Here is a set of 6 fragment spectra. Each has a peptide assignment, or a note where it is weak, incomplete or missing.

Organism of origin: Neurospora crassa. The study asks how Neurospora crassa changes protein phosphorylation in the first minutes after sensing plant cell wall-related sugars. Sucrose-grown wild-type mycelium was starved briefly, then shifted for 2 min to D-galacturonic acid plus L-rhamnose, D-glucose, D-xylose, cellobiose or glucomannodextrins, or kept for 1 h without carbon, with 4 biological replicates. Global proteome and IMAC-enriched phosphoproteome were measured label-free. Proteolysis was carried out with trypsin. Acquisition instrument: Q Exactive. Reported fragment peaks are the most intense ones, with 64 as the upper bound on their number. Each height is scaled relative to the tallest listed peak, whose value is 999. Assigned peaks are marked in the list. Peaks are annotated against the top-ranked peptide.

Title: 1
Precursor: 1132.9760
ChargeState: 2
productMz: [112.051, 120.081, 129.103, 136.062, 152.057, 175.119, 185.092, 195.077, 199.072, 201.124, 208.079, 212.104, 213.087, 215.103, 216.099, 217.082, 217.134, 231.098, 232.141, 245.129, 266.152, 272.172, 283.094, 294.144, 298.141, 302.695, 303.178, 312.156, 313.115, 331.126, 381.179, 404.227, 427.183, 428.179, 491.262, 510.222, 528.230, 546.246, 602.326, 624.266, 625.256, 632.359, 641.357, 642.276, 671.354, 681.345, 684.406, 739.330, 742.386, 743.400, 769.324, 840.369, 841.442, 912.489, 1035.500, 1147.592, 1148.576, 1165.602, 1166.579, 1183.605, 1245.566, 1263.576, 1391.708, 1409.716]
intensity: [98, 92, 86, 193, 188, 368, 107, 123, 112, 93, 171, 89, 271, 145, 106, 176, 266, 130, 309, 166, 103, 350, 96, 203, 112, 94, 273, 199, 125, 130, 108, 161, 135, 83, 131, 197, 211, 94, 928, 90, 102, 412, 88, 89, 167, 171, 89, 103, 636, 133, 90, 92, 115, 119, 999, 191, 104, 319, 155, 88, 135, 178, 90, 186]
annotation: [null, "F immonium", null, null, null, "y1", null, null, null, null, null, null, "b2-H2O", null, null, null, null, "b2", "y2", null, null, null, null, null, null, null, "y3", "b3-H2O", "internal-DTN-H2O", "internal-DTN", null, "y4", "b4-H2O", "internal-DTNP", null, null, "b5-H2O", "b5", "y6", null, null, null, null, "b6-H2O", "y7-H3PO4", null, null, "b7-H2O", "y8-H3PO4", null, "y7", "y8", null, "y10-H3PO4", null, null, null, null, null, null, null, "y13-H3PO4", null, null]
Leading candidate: ETVDTNPFPSS(ph)AVAS(ph)PTTAGR - 55% or ETVDTNPFPS(ph)SAVAS(ph)PTTAGR - 40%

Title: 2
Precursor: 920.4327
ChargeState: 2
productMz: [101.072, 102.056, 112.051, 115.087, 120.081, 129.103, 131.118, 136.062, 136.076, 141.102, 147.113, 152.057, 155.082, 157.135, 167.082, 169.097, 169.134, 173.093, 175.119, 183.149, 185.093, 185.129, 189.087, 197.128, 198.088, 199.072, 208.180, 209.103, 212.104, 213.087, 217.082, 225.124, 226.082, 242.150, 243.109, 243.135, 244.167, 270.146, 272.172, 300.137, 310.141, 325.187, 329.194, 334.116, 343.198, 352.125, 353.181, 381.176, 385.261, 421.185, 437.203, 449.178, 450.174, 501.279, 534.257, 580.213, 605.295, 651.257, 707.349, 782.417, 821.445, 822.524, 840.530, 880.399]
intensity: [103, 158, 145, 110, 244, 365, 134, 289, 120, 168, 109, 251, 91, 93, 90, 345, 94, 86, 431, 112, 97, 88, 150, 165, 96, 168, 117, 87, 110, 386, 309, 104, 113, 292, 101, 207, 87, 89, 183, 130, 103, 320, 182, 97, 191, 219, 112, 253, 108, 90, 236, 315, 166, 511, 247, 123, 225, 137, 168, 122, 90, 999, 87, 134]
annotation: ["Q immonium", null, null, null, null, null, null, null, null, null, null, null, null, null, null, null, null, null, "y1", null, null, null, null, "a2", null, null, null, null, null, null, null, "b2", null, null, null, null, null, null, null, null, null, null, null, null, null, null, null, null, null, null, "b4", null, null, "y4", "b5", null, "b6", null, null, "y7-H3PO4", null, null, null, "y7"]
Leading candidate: (pyro)-QLPDPALQNPTT(ph)PTQR - 75% or (pyro)-QLPDPALQNPT(ph)TPTQR - 10%

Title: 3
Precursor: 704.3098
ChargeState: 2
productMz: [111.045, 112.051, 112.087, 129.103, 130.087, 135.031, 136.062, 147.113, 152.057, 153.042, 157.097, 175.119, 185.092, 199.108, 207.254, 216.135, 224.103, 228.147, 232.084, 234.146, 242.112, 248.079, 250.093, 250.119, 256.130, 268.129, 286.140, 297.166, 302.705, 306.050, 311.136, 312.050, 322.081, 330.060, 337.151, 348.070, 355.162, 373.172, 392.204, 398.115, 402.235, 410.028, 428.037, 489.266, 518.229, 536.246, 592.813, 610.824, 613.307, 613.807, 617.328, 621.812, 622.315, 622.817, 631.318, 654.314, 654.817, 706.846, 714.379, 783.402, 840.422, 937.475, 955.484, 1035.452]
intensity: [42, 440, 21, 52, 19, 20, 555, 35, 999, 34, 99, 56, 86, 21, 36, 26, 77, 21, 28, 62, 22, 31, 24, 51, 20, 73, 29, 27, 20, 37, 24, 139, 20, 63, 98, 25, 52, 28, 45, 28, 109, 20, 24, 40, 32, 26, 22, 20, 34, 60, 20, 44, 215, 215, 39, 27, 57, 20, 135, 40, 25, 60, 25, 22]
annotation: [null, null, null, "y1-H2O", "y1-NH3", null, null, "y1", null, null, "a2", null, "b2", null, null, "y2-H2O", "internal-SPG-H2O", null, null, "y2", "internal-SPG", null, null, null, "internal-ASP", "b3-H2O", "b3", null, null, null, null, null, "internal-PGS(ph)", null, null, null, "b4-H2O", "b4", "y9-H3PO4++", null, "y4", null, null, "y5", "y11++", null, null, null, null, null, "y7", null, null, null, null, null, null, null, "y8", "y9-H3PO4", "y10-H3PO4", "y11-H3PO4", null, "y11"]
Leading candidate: SPTSPGS(ph)PGASPASK - 99%
PTMs: phosphorylation on S7; Formula: C55H91N16O25P; Calculated monoisotopic mass: 1406.6079 Da; Precursor mass error: -2.0 ppm

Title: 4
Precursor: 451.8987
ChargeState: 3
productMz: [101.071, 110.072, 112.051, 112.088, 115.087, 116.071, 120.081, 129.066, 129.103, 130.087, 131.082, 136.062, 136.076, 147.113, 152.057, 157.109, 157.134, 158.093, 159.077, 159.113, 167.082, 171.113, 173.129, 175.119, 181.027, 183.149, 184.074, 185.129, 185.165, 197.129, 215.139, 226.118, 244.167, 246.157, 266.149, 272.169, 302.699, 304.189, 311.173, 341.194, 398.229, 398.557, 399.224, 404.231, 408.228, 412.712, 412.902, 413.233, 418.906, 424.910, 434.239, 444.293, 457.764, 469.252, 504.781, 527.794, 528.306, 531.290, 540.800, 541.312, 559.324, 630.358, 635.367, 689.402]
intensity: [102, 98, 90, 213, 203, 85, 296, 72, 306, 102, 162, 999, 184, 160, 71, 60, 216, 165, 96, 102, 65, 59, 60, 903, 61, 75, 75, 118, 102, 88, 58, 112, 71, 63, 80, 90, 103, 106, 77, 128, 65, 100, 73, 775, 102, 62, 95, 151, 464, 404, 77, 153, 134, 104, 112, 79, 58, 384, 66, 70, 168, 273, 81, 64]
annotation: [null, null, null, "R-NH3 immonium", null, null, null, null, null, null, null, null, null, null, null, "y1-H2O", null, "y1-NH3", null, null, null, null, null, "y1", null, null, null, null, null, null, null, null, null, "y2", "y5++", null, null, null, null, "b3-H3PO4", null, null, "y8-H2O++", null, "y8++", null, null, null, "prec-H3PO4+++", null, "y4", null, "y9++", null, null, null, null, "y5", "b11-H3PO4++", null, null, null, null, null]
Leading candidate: RT(ph)TVGARPSTAR via the M+1 peak - 85% or something else - 15%
PTMs: phosphorylation on T2; Formula: C51H94N21O20P; Calculated monoisotopic mass: 1351.6722 Da

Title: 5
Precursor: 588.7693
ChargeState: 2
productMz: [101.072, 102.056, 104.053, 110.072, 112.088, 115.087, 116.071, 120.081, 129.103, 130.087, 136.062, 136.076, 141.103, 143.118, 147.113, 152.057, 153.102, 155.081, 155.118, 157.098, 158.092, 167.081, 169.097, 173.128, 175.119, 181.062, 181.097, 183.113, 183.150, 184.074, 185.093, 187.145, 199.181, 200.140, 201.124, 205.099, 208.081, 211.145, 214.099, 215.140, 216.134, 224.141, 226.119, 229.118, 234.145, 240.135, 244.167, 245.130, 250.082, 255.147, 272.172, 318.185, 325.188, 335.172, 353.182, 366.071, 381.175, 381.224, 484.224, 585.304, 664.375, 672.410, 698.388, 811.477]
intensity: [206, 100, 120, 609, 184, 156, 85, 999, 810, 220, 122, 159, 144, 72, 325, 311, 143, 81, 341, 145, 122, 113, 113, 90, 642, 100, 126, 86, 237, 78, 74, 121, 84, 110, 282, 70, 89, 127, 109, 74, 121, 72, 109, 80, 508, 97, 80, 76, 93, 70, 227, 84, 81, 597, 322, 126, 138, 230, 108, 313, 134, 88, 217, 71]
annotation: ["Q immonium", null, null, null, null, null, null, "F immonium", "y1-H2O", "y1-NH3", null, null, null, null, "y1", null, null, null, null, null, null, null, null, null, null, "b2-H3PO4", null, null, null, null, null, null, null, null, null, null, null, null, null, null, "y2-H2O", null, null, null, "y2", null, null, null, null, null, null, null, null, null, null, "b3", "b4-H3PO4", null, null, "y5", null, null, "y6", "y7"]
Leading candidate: (pyro)-QS(ph)SILGFFSK - 65% or (pyro)-QSS(ph)ILGFFSK - 35%

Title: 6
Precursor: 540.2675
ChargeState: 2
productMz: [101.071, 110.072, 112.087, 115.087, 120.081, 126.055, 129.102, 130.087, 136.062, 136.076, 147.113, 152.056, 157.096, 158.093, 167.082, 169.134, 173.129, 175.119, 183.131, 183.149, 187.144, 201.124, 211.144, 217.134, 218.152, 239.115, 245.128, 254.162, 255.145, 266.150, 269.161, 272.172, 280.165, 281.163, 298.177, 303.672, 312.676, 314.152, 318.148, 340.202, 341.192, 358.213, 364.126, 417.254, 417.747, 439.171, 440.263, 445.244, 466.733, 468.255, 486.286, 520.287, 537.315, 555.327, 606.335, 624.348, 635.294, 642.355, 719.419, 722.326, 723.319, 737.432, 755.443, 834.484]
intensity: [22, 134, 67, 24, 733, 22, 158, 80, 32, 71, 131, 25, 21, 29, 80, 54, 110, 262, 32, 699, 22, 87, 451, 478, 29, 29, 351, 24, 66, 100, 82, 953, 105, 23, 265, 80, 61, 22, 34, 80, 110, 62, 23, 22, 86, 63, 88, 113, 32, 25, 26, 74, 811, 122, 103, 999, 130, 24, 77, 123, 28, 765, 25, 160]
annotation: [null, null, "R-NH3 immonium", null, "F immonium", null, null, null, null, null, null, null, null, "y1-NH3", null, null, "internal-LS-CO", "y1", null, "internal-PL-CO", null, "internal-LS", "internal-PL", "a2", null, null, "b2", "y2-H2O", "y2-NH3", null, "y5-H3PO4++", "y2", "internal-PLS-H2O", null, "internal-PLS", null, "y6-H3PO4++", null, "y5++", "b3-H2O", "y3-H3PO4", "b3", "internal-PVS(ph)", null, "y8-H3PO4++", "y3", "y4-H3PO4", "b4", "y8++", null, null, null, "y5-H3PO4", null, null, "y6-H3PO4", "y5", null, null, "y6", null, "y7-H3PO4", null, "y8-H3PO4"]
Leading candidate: FPLSPVS(ph)PR - 99%
PTMs: phosphorylation on S7; Formula: C47H75N12O15P; Calculated monoisotopic mass: 1078.5212 Da; Precursor mass error: -0.7 ppm